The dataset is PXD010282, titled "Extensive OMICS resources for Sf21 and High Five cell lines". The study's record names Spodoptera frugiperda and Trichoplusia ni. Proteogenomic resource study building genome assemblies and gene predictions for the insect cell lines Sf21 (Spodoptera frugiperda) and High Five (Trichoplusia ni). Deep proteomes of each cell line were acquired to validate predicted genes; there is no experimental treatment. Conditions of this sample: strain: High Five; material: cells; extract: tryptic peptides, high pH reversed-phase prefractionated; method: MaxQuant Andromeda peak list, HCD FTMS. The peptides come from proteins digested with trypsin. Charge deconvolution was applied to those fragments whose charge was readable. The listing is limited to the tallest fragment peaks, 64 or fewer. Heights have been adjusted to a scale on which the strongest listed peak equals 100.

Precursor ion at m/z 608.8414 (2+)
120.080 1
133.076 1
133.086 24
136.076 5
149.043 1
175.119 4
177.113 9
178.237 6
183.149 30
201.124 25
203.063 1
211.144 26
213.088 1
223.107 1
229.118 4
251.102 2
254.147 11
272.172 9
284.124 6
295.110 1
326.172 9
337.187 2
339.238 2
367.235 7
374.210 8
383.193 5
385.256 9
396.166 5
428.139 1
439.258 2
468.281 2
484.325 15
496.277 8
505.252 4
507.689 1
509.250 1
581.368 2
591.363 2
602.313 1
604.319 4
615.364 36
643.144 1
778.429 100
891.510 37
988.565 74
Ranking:
- DIPLYMVLPR (confidence 50%)
- DLPLYMVLPR (confidence 50%)
Mass alone cannot separate the I and L versions.
Peak identities (best match):
175.119: y1
272.172: y2
385.256: y3
484.325: y4
615.364: y5
778.429: y6
891.510: y7
988.565: y8
229.118: b2
326.172: b3
439.258: b4
602.313: b5
201.124: a2
183.149: int IP-CO
211.144: int IP
295.110: int YM
374.210: int PLY
505.252: int PLYM
604.319: int PLYMV
136.076: immonium Y